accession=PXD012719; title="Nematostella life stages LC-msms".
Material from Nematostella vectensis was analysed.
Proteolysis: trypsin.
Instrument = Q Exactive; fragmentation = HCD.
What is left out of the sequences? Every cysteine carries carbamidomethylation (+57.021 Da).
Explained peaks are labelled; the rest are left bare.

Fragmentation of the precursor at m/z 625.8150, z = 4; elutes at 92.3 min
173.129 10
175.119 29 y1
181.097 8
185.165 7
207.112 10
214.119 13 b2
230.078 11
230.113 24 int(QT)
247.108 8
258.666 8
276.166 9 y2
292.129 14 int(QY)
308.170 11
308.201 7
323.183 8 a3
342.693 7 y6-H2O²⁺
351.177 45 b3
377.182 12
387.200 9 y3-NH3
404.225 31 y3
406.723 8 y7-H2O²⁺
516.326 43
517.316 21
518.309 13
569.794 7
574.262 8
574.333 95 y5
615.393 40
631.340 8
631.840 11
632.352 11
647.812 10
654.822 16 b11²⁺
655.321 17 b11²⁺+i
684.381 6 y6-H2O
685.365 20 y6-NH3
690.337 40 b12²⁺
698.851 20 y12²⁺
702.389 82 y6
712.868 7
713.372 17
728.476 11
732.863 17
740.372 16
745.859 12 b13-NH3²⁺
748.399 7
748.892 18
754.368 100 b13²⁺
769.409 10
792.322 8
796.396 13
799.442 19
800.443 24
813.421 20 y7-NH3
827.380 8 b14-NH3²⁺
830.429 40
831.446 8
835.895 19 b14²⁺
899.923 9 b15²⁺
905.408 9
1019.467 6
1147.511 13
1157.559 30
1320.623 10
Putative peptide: (+43.01)-AVHPEEELRGFAQYQQGIQTR [80%]
Observed mass: 2499.231 Da